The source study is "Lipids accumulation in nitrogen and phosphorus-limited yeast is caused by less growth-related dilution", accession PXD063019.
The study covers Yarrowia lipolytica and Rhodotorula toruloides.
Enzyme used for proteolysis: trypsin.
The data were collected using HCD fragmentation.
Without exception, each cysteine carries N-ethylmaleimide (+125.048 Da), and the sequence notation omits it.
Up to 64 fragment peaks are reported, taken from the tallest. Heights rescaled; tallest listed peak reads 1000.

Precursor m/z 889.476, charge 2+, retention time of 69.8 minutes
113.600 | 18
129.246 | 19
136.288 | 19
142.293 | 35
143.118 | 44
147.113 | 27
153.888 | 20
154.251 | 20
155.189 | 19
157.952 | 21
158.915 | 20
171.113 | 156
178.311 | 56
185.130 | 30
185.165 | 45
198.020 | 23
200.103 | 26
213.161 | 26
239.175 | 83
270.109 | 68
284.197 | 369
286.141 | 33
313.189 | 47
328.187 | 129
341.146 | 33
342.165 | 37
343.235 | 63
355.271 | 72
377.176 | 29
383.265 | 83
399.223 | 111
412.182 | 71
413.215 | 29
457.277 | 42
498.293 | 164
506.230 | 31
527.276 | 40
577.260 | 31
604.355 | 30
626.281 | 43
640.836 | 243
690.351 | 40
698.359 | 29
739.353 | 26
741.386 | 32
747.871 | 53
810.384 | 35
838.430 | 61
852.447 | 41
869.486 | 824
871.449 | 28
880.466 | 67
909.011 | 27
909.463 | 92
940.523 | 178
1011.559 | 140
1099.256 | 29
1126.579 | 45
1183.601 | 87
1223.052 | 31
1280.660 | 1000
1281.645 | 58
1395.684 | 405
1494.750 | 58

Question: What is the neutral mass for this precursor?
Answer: The expression (m/z − 1.00728) × 2 evaluates to 1776.937 Da.

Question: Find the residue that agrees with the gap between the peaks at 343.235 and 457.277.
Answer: For a gap of 114.042, the match is asparagine (N), with residue mass 114.043.

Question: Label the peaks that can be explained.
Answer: 143.12 a2, 147.11 y1, 171.11 b2, 185.13 internal AL, 185.17 internal LV-CO, 213.16 internal LV, 270.11 internal DPG, 284.20 b3, 328.19 internal LVD, 341.15 internal PGDA, 343.24 y3, 355.27 a4, 383.27 b4, 399.22 internal ALVD, 412.18 internal PGDAA, 413.22 internal PPAF, 457.28 y4, 498.29 b5, 604.36 y5, 640.84 y13²⁺, 698.36 y14²⁺, 747.87 y15²⁺, 838.43 b9, 852.45 y8-NH3, 869.49 y8, 880.47 p-H2O²⁺, 909.46 b10, 940.52 y9, 1011.56 y10, 1126.58 y11, 1183.60 y12, 1280.66 y13, 1395.68 y14, 1494.75 y15

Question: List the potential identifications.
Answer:
1. VALVDPGDAAPPAFNPVK: 99%

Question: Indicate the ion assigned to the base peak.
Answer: The signal at m/z 1280.660 is annotated y13: the last 13 residues (PGDAAPPAFNPVK), charge 1+.

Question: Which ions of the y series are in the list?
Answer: y1, y3, y4, y5, y8, y9, y10, y11, y12, y13, y14 and y15.

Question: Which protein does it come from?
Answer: signal-recognition-particle GTPase (FGENESH: predicted gene_3.628, A0A0K3CGN9, Rhodotorula toruloides), residues 96 to 113 (other genes whose proteins hold it: 2).